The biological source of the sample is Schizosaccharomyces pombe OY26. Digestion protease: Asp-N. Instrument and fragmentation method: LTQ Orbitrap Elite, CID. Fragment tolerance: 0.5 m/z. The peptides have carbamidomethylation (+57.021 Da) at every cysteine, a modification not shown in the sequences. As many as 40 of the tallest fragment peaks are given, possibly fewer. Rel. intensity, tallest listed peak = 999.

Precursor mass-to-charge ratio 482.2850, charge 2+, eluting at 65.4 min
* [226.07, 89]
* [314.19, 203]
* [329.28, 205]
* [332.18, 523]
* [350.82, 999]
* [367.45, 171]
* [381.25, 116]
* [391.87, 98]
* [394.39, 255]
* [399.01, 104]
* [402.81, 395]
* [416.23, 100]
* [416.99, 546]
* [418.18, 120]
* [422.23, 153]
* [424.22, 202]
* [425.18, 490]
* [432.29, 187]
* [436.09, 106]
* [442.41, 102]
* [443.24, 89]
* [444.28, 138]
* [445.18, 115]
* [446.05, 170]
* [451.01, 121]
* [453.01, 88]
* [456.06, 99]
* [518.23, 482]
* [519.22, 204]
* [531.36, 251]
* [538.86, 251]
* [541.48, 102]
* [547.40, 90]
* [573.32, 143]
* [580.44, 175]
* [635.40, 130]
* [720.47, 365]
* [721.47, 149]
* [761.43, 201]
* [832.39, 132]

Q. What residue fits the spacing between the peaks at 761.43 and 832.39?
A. A difference of 70.96 is observed; it matches alanine (A), residue mass 71.04.

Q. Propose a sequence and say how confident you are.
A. DKFRTIAL 99%

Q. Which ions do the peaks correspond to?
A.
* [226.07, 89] [b2-H2O]
* [314.19, 203] [unknown]
* [329.28, 205] [unknown]
* [332.18, 523] [unknown]
* [350.82, 999] [unknown]
* [367.45, 171] [unknown]
* [381.25, 116] [unknown]
* [391.87, 98] [unknown]
* [394.39, 255] [unknown]
* [399.01, 104] [unknown]
* [402.81, 395] [unknown]
* [416.23, 100] [unknown]
* [416.99, 546] [b7 2+ or y4]
* [418.18, 120] [unknown]
* [422.23, 153] [unknown]
* [424.22, 202] [unknown]
* [425.18, 490] [y7 2+]
* [432.29, 187] [unknown]
* [436.09, 106] [unknown]
* [442.41, 102] [unknown]
* [443.24, 89] [unknown]
* [444.28, 138] [unknown]
* [445.18, 115] [unknown]
* [446.05, 170] [unknown]
* [451.01, 121] [unknown]
* [453.01, 88] [unknown]
* [456.06, 99] [unknown]
* [518.23, 482] [unknown]
* [519.22, 204] [unknown]
* [531.36, 251] [unknown]
* [538.86, 251] [unknown]
* [541.48, 102] [unknown]
* [547.40, 90] [b4]
* [573.32, 143] [y5]
* [580.44, 175] [unknown]
* [635.40, 130] [unknown]
* [720.47, 365] [y6]
* [721.47, 149] [y6 iso1]
* [761.43, 201] [b6]
* [832.39, 132] [b7]

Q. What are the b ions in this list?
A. b4, b6 and b7.

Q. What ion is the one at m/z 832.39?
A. The signal at m/z 832.39 is annotated b7: the first 7 residues (DKFRTIA), charge 1+.